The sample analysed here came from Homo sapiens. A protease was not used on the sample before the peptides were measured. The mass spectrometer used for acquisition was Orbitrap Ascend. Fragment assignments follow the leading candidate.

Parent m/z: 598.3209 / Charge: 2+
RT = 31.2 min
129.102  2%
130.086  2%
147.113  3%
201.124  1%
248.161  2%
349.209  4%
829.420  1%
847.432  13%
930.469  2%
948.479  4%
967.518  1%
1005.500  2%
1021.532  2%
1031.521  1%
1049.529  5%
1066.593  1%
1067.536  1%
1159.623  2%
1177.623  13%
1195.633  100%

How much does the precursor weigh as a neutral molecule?
Multiplying (m/z − 1.00728) by 2 gives a neutral mass of 1194.627 Da.

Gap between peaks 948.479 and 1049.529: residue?
A residue mass of 101.048, that of threonine (T), matches the observed gap of 101.050.

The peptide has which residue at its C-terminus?
Lysine (K).

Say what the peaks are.
y1 (147.113), y2 (248.161), y3 (349.209), y8 (967.518), y9 (1066.593), b7 (847.432), b8 (948.479), b9 (1049.529), y1-H2O (129.102), y1-NH3 (130.086), b7-H2O (829.420), b8-H2O (930.469), b9-H2O (1031.521), a2 (201.124), a9 (1021.532), precursor (1195.633)

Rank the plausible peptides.
#1 EVIRAYDTTK | 0.99

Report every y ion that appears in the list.
y1, y2, y3, y8 and y9.

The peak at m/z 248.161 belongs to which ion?
m/z 248.161 represents y2, namely the last 2 residues (TK), charge 1+.

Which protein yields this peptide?
Phospholipid-transporting ATPase IB (ATP8A2, Q9NTI2), residues 1173 to 1182 (shared; other genes: 1).

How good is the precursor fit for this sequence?
The mass error is +2.3 ppm, as the calculated m/z is 598.3195.